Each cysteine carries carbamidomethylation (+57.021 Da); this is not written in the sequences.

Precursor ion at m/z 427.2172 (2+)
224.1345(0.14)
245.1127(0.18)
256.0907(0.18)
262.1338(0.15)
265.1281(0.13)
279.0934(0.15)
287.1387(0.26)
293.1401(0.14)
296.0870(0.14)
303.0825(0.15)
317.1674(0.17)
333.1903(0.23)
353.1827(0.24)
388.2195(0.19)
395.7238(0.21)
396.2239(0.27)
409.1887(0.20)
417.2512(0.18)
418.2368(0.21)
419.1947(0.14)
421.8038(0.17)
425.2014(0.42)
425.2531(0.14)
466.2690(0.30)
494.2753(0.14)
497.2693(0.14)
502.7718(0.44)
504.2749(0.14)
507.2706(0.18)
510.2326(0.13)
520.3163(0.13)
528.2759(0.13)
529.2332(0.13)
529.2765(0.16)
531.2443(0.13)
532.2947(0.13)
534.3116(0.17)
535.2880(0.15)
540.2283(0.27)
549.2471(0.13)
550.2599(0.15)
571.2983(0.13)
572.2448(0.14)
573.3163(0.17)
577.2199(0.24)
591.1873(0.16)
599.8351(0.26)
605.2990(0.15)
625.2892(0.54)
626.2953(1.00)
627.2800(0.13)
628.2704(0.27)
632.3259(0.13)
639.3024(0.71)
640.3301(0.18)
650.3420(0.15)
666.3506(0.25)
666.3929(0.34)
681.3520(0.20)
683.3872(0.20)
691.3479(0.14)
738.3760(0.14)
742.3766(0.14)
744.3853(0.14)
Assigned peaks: y3 = 425.2014 | y4 = 540.2283 | y5 = 639.3024 | y2-NH3 = 245.1127
Peptide: TIVDYDK
Match probability: 90%
PTMs: none
Molecular formula: C38H60N8O14
Calculated mass: 852.4229 Da
Error: -3.6 ppm
Backbone bonds with an ion: 3 of 6
Precursor neutral mass: 852.420 Da

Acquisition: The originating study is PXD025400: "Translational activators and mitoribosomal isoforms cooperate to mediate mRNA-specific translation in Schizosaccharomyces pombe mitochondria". Sample from Schizosaccharomyces pombe 927. The sample: material: mitochondria; extract: anti-cMyc immunoprecipitate. Digestion was done with trypsin. Data were collected on timsTOF Pro.